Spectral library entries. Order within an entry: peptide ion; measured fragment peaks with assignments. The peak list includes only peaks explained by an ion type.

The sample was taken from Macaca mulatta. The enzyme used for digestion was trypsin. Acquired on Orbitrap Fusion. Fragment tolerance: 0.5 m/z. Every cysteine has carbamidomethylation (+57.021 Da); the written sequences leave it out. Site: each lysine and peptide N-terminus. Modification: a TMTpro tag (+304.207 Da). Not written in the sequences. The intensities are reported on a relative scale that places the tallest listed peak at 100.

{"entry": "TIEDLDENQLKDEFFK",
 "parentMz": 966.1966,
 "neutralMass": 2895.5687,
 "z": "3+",
 "data": [[451.34, 37, "y1"], [598.44, 46, "y2"], [648.42, 19, "b3"], [745.53, 53, "y3"], [746.51, 17, "y3 isotope"], [763.45, 100, "b4"], [764.34, 22, "b4 isotope"], [768.00, 21, "y7(2+)"], [856.60, 17, "y4-H2O"], [874.59, 100, "y4"], [875.60, 28, "y4 isotope"], [889.09, 30, "y9(2+)"], [953.62, 35, "y10(2+)"], [954.57, 50, "b11(2+)"], [989.61, 51, "y5"], [990.59, 33, "y5 isotope"], [991.52, 97, "b6"], [992.50, 37, "b6 isotope"], [1012.12, 70, "b12(2+)"], [1067.62, 69, "y12(2+)"], [1076.60, 39, "b13(2+)"], [1120.67, 17, "b7"], [1150.21, 33, "b14(2+)"], [1189.80, 20, "y14(2+)"], [1223.71, 38, "b15(2+)"], [1362.74, 35, "b9"], [1421.88, 16, "y6"]]}
Confidence: 99%

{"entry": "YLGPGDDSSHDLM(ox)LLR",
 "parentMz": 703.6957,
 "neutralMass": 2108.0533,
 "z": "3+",
 "data": [[468.32, 35, "b1"], [544.23, 50, "y9(2+)"], [548.31, 23, "y4"], [581.37, 53, "b2"], [601.78, 78, "y10(2+)"], [638.40, 100, "b3"], [639.41, 24, "b3 isotope"], [661.35, 64, "y5"], [662.38, 16, "y5 isotope"], [667.32, 24, "b10(2+)"], [724.84, 76, "b11(2+)"], [764.84, 17, "y14(2+)"], [776.41, 70, "y6"], [777.39, 29, "y6 isotope"], [781.33, 35, "b12(2+)"], [821.43, 20, "y15(2+)"], [907.47, 71, "b6"], [908.44, 32, "b6 isotope"], [911.39, 30, "b14(2+)"], [913.45, 41, "y7"], [914.36, 27, "y7 isotope"], [1022.51, 64, "b7"], [1023.50, 30, "b7 isotope"], [1196.54, 28, "b9"]]}
Confidence: 99%